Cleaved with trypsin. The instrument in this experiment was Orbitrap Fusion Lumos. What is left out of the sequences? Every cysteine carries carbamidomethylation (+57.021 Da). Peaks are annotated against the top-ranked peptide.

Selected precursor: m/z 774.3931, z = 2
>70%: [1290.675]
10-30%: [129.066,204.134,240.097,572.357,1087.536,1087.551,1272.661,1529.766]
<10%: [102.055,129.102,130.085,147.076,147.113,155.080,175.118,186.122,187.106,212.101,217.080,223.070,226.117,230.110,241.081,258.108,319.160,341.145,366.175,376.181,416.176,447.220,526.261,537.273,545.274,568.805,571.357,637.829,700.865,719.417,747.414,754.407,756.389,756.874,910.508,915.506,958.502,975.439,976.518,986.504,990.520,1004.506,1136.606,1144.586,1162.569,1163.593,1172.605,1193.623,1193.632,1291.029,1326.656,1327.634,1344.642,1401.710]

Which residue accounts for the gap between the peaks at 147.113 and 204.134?
The gap amounts to 57.021; the matching residue is glycine (G) at residue mass 57.021.

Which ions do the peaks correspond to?
147.113  y1 +K
204.134  y2 +G
319.160  y3 +D
376.181  y4 +G
447.220  y5 +A
754.407  y8 +PIP
910.508  y9 +R
1136.606  y11 +PE
568.805  y11++
1193.623  y12 +G
1290.675  y13 +P
258.108  b2 +EQ
1004.506  b9
1172.605  b11 +PA
1344.642  b13 +GD
129.102  y1-H2O
130.085  y1-NH3
186.122  y2-H2O
187.106  y2-NH3
526.261  y6-H2O
1272.661  y13-H2O
1401.710  y14-NH3
700.865  y14-H2O++
240.097  b2-H2O
241.081  b2-NH3
986.504  b9-H2O
1327.634  b13-NH3
102.055  a1
230.110  a2
976.518  a9
129.066  int(AG)
155.080  int(PG)
226.117  int(QP)
341.145  int(PAGD)
537.273  int(PGPER)

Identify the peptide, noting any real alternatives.
* EQPGPERPIPAGDGK | confident

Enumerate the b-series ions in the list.
b2, b9, b11 and b13.

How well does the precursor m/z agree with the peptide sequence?
Since the calculated m/z is 774.3943, the error works out to -1.5 ppm.

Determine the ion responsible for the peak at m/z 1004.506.
m/z 1004.506: b9, the first 9 residues (EQPGPERPI), charge 1+.

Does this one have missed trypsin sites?
None were missed.